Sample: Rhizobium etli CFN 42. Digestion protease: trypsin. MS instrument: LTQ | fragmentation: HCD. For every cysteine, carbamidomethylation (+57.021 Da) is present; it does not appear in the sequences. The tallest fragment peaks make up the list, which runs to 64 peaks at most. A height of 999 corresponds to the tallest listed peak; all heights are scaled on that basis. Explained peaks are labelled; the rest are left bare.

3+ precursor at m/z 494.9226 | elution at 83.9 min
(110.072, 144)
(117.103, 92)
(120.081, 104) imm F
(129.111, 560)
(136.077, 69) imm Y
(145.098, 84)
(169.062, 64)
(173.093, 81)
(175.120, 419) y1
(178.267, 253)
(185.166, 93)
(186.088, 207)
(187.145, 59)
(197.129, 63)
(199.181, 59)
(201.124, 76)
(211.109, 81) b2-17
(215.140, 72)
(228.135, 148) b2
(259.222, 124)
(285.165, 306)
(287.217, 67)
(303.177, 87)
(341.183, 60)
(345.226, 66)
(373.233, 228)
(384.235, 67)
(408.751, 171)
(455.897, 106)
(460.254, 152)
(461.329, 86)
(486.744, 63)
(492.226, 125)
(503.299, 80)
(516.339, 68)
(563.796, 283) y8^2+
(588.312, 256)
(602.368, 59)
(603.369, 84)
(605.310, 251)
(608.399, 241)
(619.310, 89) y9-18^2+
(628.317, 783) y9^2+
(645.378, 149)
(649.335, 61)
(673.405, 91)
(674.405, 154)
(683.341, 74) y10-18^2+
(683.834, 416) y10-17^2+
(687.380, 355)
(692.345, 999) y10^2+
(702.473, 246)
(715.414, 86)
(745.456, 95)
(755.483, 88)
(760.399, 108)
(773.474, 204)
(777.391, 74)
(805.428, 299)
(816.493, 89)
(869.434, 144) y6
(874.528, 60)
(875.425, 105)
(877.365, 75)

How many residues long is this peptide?
Peptide length = 11 residues.

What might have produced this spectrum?
VQETRPWYFTR
Match probability: 0.99

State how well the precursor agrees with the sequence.
Taking 494.9211 as the calculated m/z, the error equals +3.0 ppm.